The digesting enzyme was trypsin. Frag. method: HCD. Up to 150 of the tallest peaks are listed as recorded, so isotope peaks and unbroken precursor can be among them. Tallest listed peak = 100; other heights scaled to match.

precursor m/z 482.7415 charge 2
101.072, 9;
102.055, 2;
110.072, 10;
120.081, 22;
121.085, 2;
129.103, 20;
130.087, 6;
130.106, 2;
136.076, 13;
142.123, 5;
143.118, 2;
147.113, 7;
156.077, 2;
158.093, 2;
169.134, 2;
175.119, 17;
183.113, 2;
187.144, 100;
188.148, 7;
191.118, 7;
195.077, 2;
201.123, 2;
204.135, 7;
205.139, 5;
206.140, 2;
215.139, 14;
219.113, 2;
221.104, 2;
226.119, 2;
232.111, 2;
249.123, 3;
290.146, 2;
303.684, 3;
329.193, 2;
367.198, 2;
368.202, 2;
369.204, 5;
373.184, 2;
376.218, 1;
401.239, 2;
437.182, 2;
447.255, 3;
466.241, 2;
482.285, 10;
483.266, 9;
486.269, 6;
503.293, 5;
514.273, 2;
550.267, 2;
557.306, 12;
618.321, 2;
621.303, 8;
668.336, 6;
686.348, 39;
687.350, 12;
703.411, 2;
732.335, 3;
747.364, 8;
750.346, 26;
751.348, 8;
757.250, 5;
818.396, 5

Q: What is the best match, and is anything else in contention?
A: TIEALM[Oxidation]DR (near certain, 99%)

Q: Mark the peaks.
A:
102.055	immonium E
158.093	y1-NH3
175.119	y1
187.144	a2
188.148	a2 iso1
215.139	b2
290.146	y2
373.184	y3-CH4SO
437.182	y3
486.269	y4-CH4SO
550.267	y4
557.306	y5-CH4SO
621.303	y5
686.348	y6-CH4SO
687.350	y6-CH4SO iso1
732.335	y6-H2O
750.346	y6
751.348	y6 iso1